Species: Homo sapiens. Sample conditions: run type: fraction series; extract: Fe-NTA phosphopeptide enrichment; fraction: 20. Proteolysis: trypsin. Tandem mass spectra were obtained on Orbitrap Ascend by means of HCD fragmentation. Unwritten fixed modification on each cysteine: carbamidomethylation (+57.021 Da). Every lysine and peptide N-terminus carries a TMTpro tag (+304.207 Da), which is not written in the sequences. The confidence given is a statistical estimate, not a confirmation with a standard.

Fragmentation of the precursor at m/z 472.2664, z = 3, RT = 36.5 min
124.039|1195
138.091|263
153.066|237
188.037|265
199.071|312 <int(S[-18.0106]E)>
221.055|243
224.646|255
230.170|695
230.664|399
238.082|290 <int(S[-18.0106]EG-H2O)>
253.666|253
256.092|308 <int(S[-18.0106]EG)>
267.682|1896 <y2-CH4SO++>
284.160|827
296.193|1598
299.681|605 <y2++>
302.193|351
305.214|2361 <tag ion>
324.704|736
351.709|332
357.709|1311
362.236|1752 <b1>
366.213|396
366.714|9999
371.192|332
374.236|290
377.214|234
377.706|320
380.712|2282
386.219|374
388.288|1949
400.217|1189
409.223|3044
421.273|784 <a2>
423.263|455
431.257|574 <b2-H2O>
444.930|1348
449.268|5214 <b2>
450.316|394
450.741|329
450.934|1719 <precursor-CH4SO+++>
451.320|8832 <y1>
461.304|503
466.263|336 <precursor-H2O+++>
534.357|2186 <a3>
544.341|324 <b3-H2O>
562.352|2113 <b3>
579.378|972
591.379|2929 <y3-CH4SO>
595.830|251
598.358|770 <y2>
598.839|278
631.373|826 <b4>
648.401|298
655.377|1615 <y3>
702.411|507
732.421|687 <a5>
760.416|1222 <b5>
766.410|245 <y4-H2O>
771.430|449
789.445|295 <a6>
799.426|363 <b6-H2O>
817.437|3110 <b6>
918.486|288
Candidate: GSLS[-18.0106]EGM[+15.9949]K
P(correct): 0.85
Runners-up: GSLSE[-18.0106]GM[+15.9949]K, 0.05
Same sequence; the site is what is uncertain.
Modified residues: dehydration on S4 and oxidation on M7
Molecular formula: C48[13C]14H105N11[15N]4O19S
Calculated mass: 1413.7783 Da
Intensity explained: 54%
Bond coverage: 7 of 7
Source protein: Serine/threonine-protein kinase PRP4 homolog (PRP4K, Q13523)
Protein positions: 506-513
Protein's organism: Homo sapiens
Precursor neutral mass: 1413.777 Da